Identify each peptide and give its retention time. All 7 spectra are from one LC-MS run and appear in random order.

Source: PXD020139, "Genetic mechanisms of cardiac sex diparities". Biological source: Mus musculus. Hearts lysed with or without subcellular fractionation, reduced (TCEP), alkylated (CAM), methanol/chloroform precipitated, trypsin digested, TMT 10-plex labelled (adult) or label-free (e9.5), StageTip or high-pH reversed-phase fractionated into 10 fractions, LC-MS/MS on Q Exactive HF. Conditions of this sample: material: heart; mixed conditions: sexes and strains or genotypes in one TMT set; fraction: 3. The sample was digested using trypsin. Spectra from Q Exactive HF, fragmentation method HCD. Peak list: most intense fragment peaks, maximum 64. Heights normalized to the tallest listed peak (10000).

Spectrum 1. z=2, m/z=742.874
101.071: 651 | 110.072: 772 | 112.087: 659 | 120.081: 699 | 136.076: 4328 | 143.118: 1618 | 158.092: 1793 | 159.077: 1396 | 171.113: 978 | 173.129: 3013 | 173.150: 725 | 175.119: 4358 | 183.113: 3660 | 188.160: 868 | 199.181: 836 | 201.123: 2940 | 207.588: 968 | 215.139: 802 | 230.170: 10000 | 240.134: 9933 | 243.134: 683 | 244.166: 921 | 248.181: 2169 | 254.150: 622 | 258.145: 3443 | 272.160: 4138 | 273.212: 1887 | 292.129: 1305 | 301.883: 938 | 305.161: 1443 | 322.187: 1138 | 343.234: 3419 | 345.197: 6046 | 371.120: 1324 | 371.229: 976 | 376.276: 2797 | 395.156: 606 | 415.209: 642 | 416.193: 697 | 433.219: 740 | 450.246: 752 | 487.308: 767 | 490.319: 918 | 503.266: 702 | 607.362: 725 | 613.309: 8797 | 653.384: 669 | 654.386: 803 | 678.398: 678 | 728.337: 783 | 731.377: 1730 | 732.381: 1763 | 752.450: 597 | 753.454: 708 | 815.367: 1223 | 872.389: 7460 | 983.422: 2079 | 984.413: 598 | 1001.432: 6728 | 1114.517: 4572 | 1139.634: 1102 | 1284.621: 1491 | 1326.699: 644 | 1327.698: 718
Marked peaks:
b3-H2O	240.134
y4	613.309
y7	872.389
y8	1001.432
y9	1114.517
y1	175.119
Imm-Y	136.076
internal-TGL	272.160
b2-H2O	183.113
b3	258.145
a4	343.234
a2	173.129
b2	201.123
y8-H2O	983.422
y1-NH3	158.092
internal-GL-CO	143.118
y11	1284.621
y2-NH3	305.161
internal-TG	159.077
internal-YQ	292.129
y6	815.367
y2	322.187
internal-GL	171.113
b4	371.229
internal-IE-CO	215.139
y5	728.337
y3	450.246
y3-NH3	433.219
Imm-F	120.081
internal-IE	243.134
Imm-R-NH3	112.087
Imm-Q	101.071
internal-TGL-H2O	254.150
y8-NH3	984.413
First choice: VTGLIEGSDYQFR
Probability correct: 0.99
Recorded at 90.1 min

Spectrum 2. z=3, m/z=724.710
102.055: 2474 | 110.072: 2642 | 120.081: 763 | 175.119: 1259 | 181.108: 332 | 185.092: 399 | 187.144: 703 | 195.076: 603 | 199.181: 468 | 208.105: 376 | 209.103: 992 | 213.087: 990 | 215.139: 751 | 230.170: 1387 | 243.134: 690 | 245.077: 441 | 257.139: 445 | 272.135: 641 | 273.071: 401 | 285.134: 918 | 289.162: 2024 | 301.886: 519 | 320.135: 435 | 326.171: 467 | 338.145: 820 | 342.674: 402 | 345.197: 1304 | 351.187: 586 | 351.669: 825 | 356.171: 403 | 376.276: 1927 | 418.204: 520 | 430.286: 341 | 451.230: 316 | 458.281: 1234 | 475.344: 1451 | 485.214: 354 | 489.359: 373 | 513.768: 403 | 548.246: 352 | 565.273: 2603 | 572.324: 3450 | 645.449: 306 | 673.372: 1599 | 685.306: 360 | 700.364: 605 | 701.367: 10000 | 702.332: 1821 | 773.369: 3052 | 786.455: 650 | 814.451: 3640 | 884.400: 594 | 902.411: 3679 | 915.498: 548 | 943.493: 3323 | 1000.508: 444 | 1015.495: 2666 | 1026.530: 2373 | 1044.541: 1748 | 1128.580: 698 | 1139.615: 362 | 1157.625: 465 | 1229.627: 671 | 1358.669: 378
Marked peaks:
b4	701.367
y7	902.411
b5	814.451
b3	572.324
b6	943.493
y6	773.369
y8	1015.495
Imm-H	110.072
y4	565.273
Imm-E	102.055
b7-H2O	1026.530
y2	289.162
y5	702.332
b7	1044.541
a4	673.372
intact tag	230.170
b1	345.197
y1	175.119
b2	458.281
internal-AH	209.103
internal-HF	285.134
y5^2+	351.669
internal-EAH	338.145
Imm-F	120.081
internal-TL	215.139
internal-TL-CO	187.144
y9	1128.580
internal-EL	243.134
y10	1229.627
a5	786.455
y2-NH3	272.135
y7-H2O	884.400
a6	915.498
y3	418.204
b8	1157.625
internal-HF-CO	257.139
internal-EAH-H2O	320.135
internal-AHF	356.171
y11	1358.669
b8-H2O	1139.615
y5-NH3	685.306
internal-EAHF	485.214
y4-NH3	548.246
a2	430.286
internal-AH-CO	181.108
internal-IEAH	451.230
First choice: (+229.16)-DLNELQ(+0.98)TLIEAHFENR
Probability correct: 0.99
Recorded at 128.5 min

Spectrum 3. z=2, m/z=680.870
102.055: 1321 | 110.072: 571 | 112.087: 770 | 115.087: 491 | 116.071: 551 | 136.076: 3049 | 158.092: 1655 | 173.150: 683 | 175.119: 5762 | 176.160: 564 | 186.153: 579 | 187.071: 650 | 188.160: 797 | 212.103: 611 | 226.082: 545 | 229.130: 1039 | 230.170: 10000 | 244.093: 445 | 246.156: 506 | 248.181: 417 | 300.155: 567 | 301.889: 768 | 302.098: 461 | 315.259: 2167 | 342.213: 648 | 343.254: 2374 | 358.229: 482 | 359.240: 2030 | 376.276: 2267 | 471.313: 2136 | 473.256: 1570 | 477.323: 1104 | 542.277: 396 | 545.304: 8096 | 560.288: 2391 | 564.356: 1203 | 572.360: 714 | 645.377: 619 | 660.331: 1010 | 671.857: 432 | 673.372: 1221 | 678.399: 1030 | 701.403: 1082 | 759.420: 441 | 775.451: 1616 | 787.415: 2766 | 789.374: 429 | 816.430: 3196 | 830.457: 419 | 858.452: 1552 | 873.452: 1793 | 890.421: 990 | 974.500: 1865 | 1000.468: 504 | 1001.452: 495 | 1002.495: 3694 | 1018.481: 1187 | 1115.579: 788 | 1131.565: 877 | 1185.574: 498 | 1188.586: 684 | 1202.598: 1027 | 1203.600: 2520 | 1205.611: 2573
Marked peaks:
intact tag	230.170
y5	545.304
y1	175.119
b7	1002.495
b5	816.430
b1	343.254
a1	315.259
b2	471.313
y3	359.240
a7	974.500
b6	873.452
y1-NH3	158.092
Imm-E	102.055
y9	1018.481
b4	701.403
y2-NH3	229.130
y6	660.331
y8	890.421
b8	1115.579
Imm-R-NH3	112.087
b3	572.360
internal-GE	187.071
y3-NH3	342.213
internal-GEL	300.155
y2	246.156
y9-H2O	1000.468
y9-NH3	1001.452
internal-EN(+0.98)G	302.098
parent-H2O^2+	671.857
y7	789.374
First choice: (+229.16)-LQTEN(+0.98)GELAR
Probability correct: 0.99
Recorded at 66.5 min

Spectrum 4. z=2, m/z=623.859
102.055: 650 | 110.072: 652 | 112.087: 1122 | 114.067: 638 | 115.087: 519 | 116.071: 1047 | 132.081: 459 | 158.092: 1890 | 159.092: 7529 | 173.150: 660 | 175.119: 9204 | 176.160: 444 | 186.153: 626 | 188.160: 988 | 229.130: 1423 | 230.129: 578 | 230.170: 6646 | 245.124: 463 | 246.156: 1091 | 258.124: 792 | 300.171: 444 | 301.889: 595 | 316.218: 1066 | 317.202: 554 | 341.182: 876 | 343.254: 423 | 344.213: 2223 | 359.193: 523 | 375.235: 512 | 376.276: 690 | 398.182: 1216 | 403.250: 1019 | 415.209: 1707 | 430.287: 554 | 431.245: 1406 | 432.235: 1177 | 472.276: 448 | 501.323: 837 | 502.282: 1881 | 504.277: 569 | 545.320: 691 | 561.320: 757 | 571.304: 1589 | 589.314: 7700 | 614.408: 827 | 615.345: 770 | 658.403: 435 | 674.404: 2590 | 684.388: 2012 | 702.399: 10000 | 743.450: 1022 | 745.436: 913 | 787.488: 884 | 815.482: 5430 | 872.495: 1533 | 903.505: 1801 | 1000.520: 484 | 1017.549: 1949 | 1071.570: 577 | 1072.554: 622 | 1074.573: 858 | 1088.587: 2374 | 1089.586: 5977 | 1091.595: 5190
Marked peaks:
b5	702.399
y1	175.119
b4	589.314
Imm-W	159.092
intact tag	230.170
b6	815.482
a5	674.404
b1	344.213
b5-H2O	684.388
y1-NH3	158.092
b3	502.282
y8	903.505
y3-NH3	415.209
b4-H2O	571.304
y2-NH3	229.130
b2	431.245
y3	432.235
Imm-R-NH3	112.087
y2	246.156
a1	316.218
a2	403.250
y6	745.436
a6	787.488
internal-WA	258.124
parent-NH3^2+	615.345
a4	561.320
y4	545.320
internal-WA-CO	230.129
internal-SASL	359.193
internal-IW	300.171
y5	658.403
First choice: (+229.16)-NSASLIWAR
Probability correct: 0.99
Recorded at 88.2 min

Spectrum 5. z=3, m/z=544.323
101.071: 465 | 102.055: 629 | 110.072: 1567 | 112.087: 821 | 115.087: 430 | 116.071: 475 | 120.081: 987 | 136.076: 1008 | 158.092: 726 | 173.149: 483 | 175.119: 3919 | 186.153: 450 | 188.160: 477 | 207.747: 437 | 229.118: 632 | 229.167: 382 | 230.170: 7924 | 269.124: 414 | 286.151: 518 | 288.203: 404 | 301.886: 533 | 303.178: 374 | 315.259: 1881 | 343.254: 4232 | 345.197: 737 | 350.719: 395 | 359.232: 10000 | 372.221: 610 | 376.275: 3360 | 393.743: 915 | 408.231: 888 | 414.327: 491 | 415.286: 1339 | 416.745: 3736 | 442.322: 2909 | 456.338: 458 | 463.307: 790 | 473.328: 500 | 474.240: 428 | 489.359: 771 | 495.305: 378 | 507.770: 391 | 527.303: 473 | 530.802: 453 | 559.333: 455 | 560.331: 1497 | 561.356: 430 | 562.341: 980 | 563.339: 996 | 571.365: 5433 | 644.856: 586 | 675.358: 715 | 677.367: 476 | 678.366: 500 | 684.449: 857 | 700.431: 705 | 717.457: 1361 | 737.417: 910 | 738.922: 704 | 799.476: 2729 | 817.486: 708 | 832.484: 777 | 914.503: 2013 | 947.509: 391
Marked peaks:
y4^2+	359.232
intact tag	230.170
b3	571.365
b1	343.254
y1	175.119
y5^2+	416.745
b2	442.322
b5	799.476
b6	914.503
a1	315.259
y4	717.457
internal-GK(+229.16)	415.286
y5-NH3^2+	408.231
b4	684.449
Imm-R-NH3	112.087
y5	832.484
y1-NH3	158.092
y4-NH3	700.431
internal-VE	229.118
Imm-E	102.055
y9^2+	644.856
y2-NH3	286.151
a2	414.327
Imm-Q	101.071
y7^2+	530.802
y4-NH3^2+	350.719
y6	947.509
y2	303.178
First choice: (+229.16)-LVEIDN(+0.98)GK(+229.16)QR
Probability correct: 0.99
Recorded at 73.6 min

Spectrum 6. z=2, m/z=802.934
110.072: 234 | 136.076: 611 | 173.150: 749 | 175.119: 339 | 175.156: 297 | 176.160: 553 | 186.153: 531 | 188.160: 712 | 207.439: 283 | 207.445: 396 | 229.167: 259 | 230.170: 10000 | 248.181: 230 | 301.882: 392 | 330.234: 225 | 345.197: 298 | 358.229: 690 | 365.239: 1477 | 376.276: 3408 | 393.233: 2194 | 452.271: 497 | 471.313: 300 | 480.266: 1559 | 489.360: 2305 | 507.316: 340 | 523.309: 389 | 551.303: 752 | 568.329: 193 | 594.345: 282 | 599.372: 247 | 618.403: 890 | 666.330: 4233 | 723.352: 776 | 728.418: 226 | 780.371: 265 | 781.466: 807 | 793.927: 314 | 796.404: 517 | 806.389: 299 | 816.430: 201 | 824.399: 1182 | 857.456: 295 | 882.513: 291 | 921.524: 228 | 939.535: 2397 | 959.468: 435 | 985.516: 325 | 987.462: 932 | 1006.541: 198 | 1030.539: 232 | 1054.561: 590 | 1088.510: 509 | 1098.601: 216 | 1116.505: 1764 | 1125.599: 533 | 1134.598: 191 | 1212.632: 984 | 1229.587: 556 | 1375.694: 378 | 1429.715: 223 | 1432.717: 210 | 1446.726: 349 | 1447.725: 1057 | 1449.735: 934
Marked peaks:
intact tag	230.170
b4	666.330
y1	376.276
y6	939.535
y2	489.360
b1	393.233
b8	1116.505
b2	480.266
a1	365.239
b6	824.399
y9	1212.632
b7	987.462
y3	618.403
y4	781.466
b5	723.352
b3	551.303
Imm-Y	136.076
y7	1054.561
b9	1229.587
y8	1125.599
a6	796.404
a8	1088.510
a2	452.271
a7	959.468
a3	523.309
parent-H2O^2+	793.927
b6-H2O	806.389
y5	882.513
y6-H2O	921.524
First choice: (+229.16)-YSADGTYELK(+229.16)
Probability correct: 0.99
Recorded at 85.7 min

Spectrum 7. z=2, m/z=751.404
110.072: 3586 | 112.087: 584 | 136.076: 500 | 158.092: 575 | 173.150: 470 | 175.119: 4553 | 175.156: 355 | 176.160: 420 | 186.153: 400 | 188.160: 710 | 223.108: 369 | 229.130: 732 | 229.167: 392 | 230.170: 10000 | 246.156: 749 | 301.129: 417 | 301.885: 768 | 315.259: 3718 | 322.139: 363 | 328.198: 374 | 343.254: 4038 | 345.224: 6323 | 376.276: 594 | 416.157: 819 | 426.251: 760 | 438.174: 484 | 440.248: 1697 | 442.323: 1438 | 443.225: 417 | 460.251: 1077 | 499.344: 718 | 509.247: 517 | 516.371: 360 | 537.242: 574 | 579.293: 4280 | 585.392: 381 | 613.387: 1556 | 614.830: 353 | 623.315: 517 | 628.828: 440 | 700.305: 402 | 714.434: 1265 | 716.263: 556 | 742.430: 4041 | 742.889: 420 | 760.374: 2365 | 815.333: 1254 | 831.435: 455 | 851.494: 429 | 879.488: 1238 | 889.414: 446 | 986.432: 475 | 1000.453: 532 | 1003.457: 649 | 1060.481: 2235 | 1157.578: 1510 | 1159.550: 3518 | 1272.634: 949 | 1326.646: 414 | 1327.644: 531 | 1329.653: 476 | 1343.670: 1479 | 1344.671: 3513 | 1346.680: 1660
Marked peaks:
intact tag	230.170
y3	345.224
y1	175.119
b8^2+	579.293
b5	742.430
b1	343.254
a1	315.259
Imm-H	110.072
y10	1159.550
y6	760.374
y9	1060.481
b6^2+	440.248
b4	613.387
b8	1157.578
b2	442.323
a5	714.434
b6	879.488
y4	460.251
internal-HYD	416.157
y2	246.156
y2-NH3	229.130
b3	499.344
y8	1003.457
Imm-R-NH3	112.087
y1-NH3	158.092
y5	623.315
Imm-Y	136.076
internal-GNEH	438.174
y8-NH3	986.432
y7	889.414
b9^2+	628.828
a6	851.494
parent-NH3^2+	742.889
internal-HY	301.129
y4-NH3	443.225
a4	585.392
y3-NH3	328.198
First choice: (+229.16)-IVGNEHYDVAR
Probability correct: 0.99
Recorded at 56.3 min